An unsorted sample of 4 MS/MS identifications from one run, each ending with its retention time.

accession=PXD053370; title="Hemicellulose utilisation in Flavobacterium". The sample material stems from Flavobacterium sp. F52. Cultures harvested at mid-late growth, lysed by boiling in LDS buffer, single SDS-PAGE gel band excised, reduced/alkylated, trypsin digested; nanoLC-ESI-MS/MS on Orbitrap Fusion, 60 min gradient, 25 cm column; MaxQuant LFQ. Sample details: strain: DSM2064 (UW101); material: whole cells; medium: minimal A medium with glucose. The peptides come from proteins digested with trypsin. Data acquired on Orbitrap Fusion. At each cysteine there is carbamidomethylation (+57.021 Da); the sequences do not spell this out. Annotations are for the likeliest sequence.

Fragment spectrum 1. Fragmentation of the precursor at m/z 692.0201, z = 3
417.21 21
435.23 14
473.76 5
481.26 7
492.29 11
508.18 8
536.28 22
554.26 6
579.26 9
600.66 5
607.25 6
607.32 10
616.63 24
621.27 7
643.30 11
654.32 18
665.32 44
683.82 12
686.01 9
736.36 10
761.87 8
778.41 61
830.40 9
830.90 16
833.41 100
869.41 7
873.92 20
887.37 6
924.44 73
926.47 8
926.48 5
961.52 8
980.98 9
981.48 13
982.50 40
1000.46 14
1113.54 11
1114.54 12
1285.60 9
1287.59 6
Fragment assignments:
492.29: y4
607.32: y5 +D
736.36: y6 +E
833.41: y7 +P
417.21: y7(2+)
481.26: y8(2+) +K
761.87: y13(2+)
830.40: y14(2+) +H
873.92: y15(2+) +S
924.44: y16(2+) +T
616.63: y16(3+)
980.98: y17(2+) +I
654.32: y17(3+)
869.41: b8
1000.46: b9 +M
1113.54: b10 +I
686.01: prec-H2O(3+)
830.90: y14(2+) iso1
981.48: y17(2+) iso1
1114.54: b10 iso1
Proposed peptide: IITSHMEGMIKPEDFGIR (99%)
Recorded at 35.3 min

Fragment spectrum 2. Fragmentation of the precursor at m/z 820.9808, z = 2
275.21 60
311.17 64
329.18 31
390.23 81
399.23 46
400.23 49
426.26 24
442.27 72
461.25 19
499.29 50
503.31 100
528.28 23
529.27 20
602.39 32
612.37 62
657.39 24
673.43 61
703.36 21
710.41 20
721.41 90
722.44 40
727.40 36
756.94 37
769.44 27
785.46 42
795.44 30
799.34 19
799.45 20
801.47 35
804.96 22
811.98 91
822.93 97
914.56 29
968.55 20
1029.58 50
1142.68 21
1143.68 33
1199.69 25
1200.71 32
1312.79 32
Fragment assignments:
275.21: y2 +KK
390.23: y3 +D
503.31: y4 +L
602.39: y5 +V
673.43: y6 +A
801.47: y7 +Q
914.56: y8 +L
1029.58: y9 +D
1142.68: y10 +I
1199.69: y11 +G
1312.79: y12 +L
721.41: y13(2+) +E
785.46: y14(2+) +K
329.18: b3 +AKE
442.27: b4 +L
499.29: b5 +G
612.37: b6 +I
727.40: b7 +D
968.55: b9 +LQ
311.17: b3-H2O
811.98: prec-H2O(2+)
399.23: int(LGID)
1200.71: y11 iso1
Proposed peptide: AKELGIDLQAVLDKK (99%)
Recorded at 34.9 min

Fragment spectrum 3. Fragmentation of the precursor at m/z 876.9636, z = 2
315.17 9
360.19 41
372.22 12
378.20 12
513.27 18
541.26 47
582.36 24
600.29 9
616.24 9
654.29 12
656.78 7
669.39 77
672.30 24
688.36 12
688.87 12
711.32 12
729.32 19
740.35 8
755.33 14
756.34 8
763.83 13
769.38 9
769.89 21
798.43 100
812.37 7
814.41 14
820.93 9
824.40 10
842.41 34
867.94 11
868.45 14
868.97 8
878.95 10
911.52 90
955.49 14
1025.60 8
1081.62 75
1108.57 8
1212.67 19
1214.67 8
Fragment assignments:
372.22: y4
582.36: y6 +PI
669.39: y7 +S
798.43: y8 +E
911.52: y9 +L
1081.62: y11 +GL
1212.67: y12 +M
688.36: y13(2+) +Y
769.89: y14(2+) +Y
378.20: b3 +LTY
541.26: b4 +Y
672.30: b5 +M
729.32: b6 +G
842.41: b7 +L
955.49: b8 +L
360.19: b3-H2O
654.29: b5-H2O
711.32: b6-H2O
824.40: b7-H2O
513.27: a4
814.41: a7
867.94: prec-H2O(2+)
868.45: prec-NH3(2+)
Proposed peptide: LTYYMGLLESPIAGPK (99%)
Recorded at 42.1 min

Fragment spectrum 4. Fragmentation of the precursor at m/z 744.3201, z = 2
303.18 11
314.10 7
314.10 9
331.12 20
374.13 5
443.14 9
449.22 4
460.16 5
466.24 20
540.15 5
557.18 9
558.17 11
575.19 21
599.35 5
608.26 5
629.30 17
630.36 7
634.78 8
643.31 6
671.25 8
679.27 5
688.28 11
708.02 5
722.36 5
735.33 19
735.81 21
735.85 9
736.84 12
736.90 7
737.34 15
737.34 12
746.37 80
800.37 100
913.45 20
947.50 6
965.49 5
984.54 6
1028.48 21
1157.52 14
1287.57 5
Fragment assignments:
303.18: y2 +QR
466.24: y3 +Y
629.30: y4 +Y
800.37: y6 +GN
913.45: y7 +L
1028.48: y8 +D
1157.52: y9 +E
331.12: b3 +SNE
460.16: b4 +E
575.19: b5 +D
688.28: b6 +L
449.22: y3-NH3
634.78: y10-H2O(2+)
314.10: b3-NH3
443.14: b4-NH3
557.18: b5-H2O
558.17: b5-NH3
671.25: b6-NH3
735.81: prec-NH3(2+)
Proposed peptide: SNEEDLGNYYQR (99%)
Recorded at 21.5 min